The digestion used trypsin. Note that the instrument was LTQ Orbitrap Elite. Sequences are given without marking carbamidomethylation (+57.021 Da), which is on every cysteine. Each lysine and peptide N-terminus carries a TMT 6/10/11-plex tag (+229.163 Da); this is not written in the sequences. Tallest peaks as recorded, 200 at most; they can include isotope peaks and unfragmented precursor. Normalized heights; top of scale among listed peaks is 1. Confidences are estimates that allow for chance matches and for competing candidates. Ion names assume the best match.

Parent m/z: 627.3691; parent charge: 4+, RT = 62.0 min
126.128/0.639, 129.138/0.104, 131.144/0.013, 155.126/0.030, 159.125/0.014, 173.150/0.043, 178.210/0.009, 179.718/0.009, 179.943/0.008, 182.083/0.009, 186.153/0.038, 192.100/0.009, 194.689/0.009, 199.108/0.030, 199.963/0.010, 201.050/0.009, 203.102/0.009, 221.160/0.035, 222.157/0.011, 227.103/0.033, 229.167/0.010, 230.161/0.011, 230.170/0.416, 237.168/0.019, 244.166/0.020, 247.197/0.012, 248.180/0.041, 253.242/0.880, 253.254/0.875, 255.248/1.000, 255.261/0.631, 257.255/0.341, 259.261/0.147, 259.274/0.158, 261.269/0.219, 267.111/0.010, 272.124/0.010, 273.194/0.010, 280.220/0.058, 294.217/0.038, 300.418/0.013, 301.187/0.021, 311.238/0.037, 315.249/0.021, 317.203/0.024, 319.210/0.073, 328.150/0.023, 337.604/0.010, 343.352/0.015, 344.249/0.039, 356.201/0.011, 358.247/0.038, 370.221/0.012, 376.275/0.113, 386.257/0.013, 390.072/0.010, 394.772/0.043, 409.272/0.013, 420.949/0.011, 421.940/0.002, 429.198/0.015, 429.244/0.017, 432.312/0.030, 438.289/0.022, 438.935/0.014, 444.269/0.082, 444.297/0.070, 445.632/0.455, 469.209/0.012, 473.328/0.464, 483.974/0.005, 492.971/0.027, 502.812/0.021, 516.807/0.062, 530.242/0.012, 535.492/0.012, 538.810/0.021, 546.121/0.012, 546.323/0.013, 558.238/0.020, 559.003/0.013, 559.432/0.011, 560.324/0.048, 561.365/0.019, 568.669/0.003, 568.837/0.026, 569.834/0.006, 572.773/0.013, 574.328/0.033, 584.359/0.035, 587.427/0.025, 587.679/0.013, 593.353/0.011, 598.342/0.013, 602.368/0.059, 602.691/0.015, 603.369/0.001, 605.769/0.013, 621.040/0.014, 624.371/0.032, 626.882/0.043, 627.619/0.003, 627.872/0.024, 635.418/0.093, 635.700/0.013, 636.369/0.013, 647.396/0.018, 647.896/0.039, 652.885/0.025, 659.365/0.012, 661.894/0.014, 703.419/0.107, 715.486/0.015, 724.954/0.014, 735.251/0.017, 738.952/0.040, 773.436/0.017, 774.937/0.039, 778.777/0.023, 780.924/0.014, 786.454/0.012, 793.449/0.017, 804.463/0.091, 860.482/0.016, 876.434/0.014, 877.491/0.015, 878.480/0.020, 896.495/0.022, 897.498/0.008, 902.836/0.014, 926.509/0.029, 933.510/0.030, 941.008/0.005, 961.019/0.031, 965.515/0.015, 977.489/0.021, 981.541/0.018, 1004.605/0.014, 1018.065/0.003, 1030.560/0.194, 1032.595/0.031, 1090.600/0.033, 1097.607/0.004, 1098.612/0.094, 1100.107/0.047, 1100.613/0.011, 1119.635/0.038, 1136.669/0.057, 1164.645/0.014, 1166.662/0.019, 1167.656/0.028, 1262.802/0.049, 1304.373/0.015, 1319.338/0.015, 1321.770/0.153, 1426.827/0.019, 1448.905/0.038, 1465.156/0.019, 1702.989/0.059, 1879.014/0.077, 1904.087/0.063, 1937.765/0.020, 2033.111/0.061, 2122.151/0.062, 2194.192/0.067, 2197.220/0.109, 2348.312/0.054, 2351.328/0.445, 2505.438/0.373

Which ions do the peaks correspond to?
  376.275 y1
  473.328 y2
  237.168 y2++
  602.368 y3
  703.419 y4
  804.463 y5
  933.510 y6
  1030.560 y7
  896.495 y12++
  587.427 b1
  294.217 b1++
  715.486 b2
  358.247 b2++
  516.807 b5++
  1119.635 b6
  560.324 b6++
  738.952 b7++
  492.971 b7+++
  1702.989 b9
  635.700 b11+++
  584.359 y3-H2O
  786.454 y5-H2O
  793.449 y10-H2O++
  559.432 a1
  230.170 cleaved tag
  126.128 reporter ion
  129.138 reporter ion
  131.144 reporter ion
  603.369 y3 M+1

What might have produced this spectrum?
KQTSESKPETTEPK
How sure: 0.99